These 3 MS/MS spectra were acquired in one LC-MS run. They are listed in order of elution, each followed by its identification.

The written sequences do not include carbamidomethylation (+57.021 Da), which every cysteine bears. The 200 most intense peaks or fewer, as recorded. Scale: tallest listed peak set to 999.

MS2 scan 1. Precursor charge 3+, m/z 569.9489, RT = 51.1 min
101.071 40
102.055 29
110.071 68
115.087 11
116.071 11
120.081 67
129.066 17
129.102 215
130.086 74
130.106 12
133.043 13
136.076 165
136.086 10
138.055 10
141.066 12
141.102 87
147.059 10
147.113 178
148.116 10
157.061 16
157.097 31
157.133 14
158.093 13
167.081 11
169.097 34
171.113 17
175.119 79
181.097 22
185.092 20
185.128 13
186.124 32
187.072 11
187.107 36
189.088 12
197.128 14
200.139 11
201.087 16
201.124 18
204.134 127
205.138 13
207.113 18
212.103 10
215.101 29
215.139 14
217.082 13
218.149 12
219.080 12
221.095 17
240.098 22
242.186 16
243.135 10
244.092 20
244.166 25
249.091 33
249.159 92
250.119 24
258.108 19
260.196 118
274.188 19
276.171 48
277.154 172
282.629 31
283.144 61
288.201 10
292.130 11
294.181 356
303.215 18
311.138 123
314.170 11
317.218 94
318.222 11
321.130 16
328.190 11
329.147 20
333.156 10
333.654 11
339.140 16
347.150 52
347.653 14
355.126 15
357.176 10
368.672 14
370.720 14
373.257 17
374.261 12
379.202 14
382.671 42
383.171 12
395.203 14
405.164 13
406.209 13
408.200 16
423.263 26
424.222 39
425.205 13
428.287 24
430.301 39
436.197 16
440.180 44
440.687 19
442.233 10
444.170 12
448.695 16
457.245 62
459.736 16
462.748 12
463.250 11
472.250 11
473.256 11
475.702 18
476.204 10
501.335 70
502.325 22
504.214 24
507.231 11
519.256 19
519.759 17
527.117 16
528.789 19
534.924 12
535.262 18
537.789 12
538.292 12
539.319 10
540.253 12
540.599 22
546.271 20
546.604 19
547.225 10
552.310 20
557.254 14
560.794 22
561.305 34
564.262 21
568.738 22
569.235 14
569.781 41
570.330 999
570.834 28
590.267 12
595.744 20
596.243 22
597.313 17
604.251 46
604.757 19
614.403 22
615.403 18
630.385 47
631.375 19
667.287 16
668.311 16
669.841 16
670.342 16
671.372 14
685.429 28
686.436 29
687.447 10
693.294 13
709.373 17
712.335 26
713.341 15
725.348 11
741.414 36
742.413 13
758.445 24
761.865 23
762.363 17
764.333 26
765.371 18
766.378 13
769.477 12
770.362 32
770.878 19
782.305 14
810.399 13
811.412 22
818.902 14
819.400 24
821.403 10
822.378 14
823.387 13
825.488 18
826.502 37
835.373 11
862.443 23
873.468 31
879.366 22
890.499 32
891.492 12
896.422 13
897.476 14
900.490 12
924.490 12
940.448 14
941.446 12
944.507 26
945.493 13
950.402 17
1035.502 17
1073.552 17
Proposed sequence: APSNHQEADQEALLGK
Certainty: firm, 99%
Alternatives: -
Ions assigned:
101.071 imm(Q)
102.055 imm(E)
110.071 imm(H)
129.102 y1-H2O
130.086 y1-NH3
130.106 y1-H2O 13C
141.102 a2
147.113 y1
148.116 y1 13C
169.097 b2
186.124 y2-H2O
187.107 y2-NH3
204.134 y2
205.138 y2 13C
314.170 internal EAL
317.218 y3
318.222 y3 13C
321.130 internal SNH-H2O
329.147 internal QEA
339.140 internal SNH
370.720 y7-H2O 2+
382.671 b7 2+
383.171 b7 2+ 13C
430.301 y4
436.197 internal PSNH
442.233 internal QEAL
444.170 internal QEAD
475.702 b9 2+
476.204 b9 2+ 13C
501.335 y5
507.231 b5
546.271 y15 3+
546.604 y15 3+ 13C
595.744 b11-NH3 2+
596.243 b11-NH3 2+ 13C
604.251 b11 2+
604.757 b11 2+ 13C
630.385 y6
669.841 y12 2+
670.342 y12 2+ 13C
693.294 internal PSNHQE
741.414 y7-NH3
742.413 y7-NH3 13C
758.445 y7
761.865 y14-NH3 2+
762.363 y14-NH3 2+ 13C
764.333 b7
770.362 y14 2+
810.399 y15-NH3 2+
818.902 y15 2+
819.400 y15 2+ 13C
835.373 b8
873.468 y8
944.507 y9
950.402 b9
1073.552 y10

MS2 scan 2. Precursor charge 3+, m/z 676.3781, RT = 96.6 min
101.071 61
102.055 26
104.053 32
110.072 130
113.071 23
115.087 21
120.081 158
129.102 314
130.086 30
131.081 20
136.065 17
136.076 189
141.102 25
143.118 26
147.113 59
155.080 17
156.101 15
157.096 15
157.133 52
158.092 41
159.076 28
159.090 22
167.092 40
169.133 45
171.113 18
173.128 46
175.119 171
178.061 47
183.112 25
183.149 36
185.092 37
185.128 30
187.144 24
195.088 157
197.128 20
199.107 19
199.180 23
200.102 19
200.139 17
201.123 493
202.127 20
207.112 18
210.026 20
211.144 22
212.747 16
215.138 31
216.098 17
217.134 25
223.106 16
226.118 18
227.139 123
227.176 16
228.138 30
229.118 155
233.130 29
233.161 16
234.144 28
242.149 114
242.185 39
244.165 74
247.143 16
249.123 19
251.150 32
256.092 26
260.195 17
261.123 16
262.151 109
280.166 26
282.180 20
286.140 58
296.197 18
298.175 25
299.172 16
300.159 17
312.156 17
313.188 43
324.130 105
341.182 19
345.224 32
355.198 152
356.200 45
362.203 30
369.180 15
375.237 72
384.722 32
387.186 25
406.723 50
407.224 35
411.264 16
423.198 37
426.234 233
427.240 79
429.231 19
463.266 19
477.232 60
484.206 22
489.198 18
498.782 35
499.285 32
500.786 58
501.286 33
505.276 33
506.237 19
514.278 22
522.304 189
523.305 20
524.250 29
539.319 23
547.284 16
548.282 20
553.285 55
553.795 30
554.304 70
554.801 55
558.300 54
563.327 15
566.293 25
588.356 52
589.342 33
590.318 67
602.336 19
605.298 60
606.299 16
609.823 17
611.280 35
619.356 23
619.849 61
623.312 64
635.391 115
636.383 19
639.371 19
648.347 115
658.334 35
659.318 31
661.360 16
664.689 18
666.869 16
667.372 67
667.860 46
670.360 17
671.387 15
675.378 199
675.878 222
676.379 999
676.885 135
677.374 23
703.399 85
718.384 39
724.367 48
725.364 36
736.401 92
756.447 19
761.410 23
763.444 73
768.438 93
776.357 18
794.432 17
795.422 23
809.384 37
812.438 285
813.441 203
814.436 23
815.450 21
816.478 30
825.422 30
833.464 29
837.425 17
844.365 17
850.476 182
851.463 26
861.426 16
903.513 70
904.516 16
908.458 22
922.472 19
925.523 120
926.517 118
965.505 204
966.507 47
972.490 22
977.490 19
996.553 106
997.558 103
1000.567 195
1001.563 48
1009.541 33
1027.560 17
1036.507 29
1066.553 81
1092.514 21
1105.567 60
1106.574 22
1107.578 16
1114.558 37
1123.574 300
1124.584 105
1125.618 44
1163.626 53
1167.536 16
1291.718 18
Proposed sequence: GHEVTVLKYPSIIIDQSK
Certainty: firm, 99%
Alternatives: -
Ions assigned:
101.071 imm(Q)
102.055 imm(E)
110.072 imm(H)
129.102 y1-H2O
130.086 y1-NH3
136.076 imm(Y)
147.113 y1
167.092 a2
195.088 b2
234.144 y2
280.166 internal PSI-H2O
298.175 internal PSI
312.156 b6 2+
324.130 b3
362.203 y3
423.198 b4
429.231 internal EVTV
477.232 y4
500.786 y9 2+
501.286 y9 2+ 13C
505.276 b9-H2O 2+
506.237 b5-H2O
514.278 b9 2+
524.250 b5
553.795 b10-H2O 2+
590.318 y5
605.298 b6-H2O
606.299 b6-H2O 13C
623.312 b6
639.371 internal PSIIID
676.379 parent 3+
703.399 y6
718.384 b7-H2O
736.401 b7
816.478 y7
833.464 b15 2+
903.513 y8
904.516 y8 13C
1000.567 y9
1001.563 y9 13C
1009.541 b9-H2O
1027.560 b9
1163.626 y10
1291.718 y11
Likely also present: DLGTDSQIFISR/2 at m/z 676.35, with y1 175.119, b2 229.118, y2 262.151, b3 286.140, y3 375.237, b4 387.186, y4 522.304, y5 635.391, y6 763.444, y7 850.476, y8 965.505, y9 1066.553, y10 1123.574

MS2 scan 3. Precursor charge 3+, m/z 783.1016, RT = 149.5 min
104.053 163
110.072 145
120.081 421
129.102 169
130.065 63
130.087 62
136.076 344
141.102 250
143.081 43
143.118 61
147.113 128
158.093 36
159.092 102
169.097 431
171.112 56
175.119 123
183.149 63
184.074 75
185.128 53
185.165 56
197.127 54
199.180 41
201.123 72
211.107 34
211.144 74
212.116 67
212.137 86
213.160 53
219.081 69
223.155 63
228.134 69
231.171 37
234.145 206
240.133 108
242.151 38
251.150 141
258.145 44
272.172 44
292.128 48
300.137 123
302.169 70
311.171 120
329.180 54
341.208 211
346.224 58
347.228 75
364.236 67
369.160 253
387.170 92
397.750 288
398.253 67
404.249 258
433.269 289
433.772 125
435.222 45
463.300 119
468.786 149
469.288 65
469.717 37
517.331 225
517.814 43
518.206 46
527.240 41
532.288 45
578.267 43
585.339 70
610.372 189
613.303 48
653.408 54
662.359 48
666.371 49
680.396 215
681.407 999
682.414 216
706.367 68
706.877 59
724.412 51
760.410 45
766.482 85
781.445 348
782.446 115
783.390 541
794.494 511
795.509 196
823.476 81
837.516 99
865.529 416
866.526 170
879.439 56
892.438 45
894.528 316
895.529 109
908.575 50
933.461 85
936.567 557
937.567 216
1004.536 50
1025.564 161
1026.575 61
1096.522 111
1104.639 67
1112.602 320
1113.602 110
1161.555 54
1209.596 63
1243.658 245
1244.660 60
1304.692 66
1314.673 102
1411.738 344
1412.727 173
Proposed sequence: HLLVFALAAPAMSMLTYLGLSK
Certainty: firm, 99%
Alternatives: -
Ions assigned:
104.053 imm(M)
110.072 imm(H)
120.081 imm(F)
129.102 y1-H2O
130.087 y1-NH3
136.076 imm(Y)
141.102 internal AP-CO
143.081 internal AA
143.118 internal LG-CO
147.113 y1
169.097 internal AP
171.112 internal LG
185.128 internal AL
185.165 internal LV-CO
201.123 internal LS
213.160 internal LV
219.081 internal MS
223.155 a2
234.145 y2
240.133 internal AAP
251.150 b2
258.145 internal GLS
300.137 internal PAM
311.171 internal AAPA
341.208 b6 2+
346.224 b3-H2O
347.228 y3
364.236 b3
387.170 internal PAMS
397.750 b7 2+
398.253 b7 2+ 13C
404.249 y4
433.269 b8 2+
433.772 b8 2+ 13C
435.222 internal TYLG
463.300 b4
468.786 b9 2+
469.288 b9 2+ 13C
517.331 y5
518.206 internal PAMSM
610.372 b5
680.396 y6
681.407 b6
682.414 b6 13C
706.367 y13 2+
781.445 y7
782.446 y7 13C
794.494 b7
865.529 b8
866.526 b8 13C
894.528 y8
895.529 y8 13C
908.575 a9
936.567 b9
937.567 b9 13C
1025.564 y9
1026.575 y9 13C
1112.602 y10
1113.602 y10 13C
1243.658 y11
1244.660 y11 13C
1314.673 y12
1411.738 y13

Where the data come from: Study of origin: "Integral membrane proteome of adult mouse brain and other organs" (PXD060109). This sample is of Mus musculus origin. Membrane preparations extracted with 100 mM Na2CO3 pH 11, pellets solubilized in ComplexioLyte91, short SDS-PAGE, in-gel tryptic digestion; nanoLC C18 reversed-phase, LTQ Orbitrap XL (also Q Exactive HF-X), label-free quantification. The sample: genotype: wild type; material: intestine; extract: integral membrane fraction (carbonate-extracted); time: adult. The proteins had been digested by trypsin.